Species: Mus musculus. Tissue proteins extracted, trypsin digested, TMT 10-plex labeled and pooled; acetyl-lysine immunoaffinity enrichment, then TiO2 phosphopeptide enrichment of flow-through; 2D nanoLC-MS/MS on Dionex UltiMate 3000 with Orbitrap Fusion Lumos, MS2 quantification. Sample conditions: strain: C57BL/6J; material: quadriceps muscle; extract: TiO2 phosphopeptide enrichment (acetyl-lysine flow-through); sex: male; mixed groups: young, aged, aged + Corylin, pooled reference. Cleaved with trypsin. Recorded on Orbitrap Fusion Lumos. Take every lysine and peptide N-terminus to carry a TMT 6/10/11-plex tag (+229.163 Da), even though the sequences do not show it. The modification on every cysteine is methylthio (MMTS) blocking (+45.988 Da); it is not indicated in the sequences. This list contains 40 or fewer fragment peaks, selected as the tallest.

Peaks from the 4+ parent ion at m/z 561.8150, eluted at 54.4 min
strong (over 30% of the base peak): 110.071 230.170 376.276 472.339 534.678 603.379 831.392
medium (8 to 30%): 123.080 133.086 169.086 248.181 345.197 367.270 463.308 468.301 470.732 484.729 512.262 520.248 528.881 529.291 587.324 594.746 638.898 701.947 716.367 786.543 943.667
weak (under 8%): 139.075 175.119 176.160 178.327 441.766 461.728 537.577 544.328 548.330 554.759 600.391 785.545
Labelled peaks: {"376.276": "y1", "367.270": "y2++", "943.667": "y4", "472.339": "y4++", "528.881": "y5++", "603.379": "y6++", "638.898": "y7++", "345.197": "b1", "587.324": "b3", "716.367": "b4", "831.392": "b5", "484.729": "b6++", "520.248": "b7++", "594.746": "b8++", "110.071": "immonium H", "230.170": "whole tag"}
Rank 1: DLEEDHACIPIKK
Probability: 99%
Could also be: none in contention
Molecular formula: C90[13C]12H169N20[15N]3O28S2
Calculated mass: 2243.2262 Da
Explained intensity: 66%
From protein: Elongation factor 2 (Eef2, P58252)
Taxon: Mus musculus
Measured neutral mass: 2243.231 Da